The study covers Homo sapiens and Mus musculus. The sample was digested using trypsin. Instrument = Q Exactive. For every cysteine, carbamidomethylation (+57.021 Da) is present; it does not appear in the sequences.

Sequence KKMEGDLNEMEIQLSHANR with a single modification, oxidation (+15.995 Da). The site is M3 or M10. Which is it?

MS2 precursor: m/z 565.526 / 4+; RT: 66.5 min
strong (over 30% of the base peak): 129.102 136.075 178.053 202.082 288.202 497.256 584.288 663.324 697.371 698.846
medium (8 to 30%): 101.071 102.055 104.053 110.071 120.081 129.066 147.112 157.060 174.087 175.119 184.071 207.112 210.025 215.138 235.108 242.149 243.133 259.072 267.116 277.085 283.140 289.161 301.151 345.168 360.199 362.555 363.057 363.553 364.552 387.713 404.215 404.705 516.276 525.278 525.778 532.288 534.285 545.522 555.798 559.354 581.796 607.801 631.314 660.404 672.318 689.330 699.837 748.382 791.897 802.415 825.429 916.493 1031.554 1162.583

On the basis of b6++ at 345.168, y10++ at 607.801 and b6 at 689.330, the site that fits is M10, not M3. The modified site is M10, giving KKMEGDLNEM[+15.9949]EIQLSHANR.

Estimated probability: 0.99
Peak identities:
immonium Q: 101.071
immonium E: 102.055
immonium M: 104.053
immonium H: 110.071
b2++: 129.102
y1: 175.119
y2: 289.161
b6++: 345.168
y3: 360.199
y7-H2O++: 404.215
y7-NH3++: 404.705
y4: 497.256
y9-H2O++: 525.278
y9-NH3++: 525.778
y9++: 534.285
y5: 584.288
y10++: 607.801
y11-H2O++: 663.324
y11++: 672.318
b6: 689.330
y6: 697.371
b7: 802.415
y7: 825.429